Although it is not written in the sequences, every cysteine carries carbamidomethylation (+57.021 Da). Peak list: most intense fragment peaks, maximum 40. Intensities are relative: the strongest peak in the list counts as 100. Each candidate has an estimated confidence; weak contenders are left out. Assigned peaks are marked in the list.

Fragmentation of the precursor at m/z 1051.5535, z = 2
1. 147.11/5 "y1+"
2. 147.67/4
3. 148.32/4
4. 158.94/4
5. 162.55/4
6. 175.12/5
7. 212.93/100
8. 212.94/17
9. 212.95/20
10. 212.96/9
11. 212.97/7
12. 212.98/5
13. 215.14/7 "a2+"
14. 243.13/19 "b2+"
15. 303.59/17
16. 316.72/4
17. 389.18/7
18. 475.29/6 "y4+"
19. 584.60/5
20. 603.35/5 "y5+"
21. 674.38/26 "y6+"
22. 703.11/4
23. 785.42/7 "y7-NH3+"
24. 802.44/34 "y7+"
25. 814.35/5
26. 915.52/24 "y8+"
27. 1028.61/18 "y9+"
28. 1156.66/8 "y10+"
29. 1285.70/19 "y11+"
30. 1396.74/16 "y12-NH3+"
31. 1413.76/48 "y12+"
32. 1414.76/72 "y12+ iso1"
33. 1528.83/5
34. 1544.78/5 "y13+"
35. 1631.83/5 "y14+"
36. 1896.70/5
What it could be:
1. LELNSMQEQLIQAQNTLK via the M+1 peak, good
Elemental formula: C89H153N25O31S
Monoisotopic mass: 2100.0885 Da
Matched intensity: 58%
Species: Homo sapiens

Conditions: The sample comes from Homo sapiens. Experimental condition: strain: primary adipose-derived stem cells; medium: StemPro E8 serum- and albumin-free medium; time: 24 h preconditioning; method: nanoUPLC C18 reversed phase, Q Exactive Plus, positive mode, label-free. The digestion used trypsin. Fragmented using HCD.